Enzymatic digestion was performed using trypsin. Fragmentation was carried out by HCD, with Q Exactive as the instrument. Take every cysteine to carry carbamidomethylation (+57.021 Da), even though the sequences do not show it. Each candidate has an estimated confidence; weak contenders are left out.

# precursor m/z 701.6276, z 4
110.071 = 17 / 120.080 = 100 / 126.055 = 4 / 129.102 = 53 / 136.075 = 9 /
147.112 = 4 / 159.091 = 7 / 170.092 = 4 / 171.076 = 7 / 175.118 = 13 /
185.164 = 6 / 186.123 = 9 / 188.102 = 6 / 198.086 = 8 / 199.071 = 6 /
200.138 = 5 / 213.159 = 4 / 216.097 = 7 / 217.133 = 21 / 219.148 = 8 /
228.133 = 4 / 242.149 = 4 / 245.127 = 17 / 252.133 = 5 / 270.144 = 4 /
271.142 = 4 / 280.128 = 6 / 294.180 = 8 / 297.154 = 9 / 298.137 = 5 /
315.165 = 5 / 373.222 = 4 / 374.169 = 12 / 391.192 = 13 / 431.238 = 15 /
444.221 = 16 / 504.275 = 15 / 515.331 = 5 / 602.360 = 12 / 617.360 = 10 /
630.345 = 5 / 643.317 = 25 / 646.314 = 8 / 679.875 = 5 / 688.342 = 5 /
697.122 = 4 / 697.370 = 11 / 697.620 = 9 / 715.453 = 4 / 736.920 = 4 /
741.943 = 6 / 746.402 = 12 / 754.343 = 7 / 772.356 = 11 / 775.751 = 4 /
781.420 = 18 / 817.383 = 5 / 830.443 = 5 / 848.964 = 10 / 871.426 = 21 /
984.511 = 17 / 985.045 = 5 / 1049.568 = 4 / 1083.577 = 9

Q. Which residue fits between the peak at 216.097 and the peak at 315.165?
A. A gap of 99.068 fits valine (V), residue mass 99.068.

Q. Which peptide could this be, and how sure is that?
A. QSVFPFESGKPFKIQVLVEPDHFK (99%)

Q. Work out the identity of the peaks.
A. {"120.080": "F immonium", "129.102": "y1-H2O", "643.317": "y5", "217.133": "internal FP-CO", "871.426": "y7", "781.420": "y20^3", "984.511": "y8", "245.127": "internal FP", "110.071": "H immonium", "444.221": "b4-H2O", "431.238": "y3", "374.169": "internal PFE", "772.356": "y6", "697.370": "precursor-NH3^4", "848.964": "y14^2", "297.154": "b3-H2O", "186.123": "internal GK", "1083.577": "y9", "697.620": "precursor-NH3^4 isotope", "294.180": "y2", "198.086": "b2-H2O", "646.314": "internal PFESGK", "216.097": "b2", "754.343": "y6-H2O", "185.164": "internal VL-CO", "188.102": "a2", "199.071": "b2-NH3", "830.443": "y21^3", "817.383": "b7-H2O", "985.045": "y17^2", "315.165": "b3", "688.342": "b6-H2O", "298.137": "b3-NH3", "200.138": "internal QV-CO", "213.159": "internal VL", "228.133": "internal QV", "373.222": "internal KPF", "147.112": "y1", "242.149": "internal IQ", "697.122": "precursor-H2O^4", "1049.568": "y18^2"}

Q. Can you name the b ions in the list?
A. b2 and b3.

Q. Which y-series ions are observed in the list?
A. y1, y2, y3, y5, y6, y7, y8, y9, y14, y17, y18, y20 and y21.

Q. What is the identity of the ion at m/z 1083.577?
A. The m/z 1083.577 peak is y9, meaning the last 9 residues (VLVEPDHFK), charge 1+.

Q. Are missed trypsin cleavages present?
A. The chain stayed uncut after K13, which makes 1.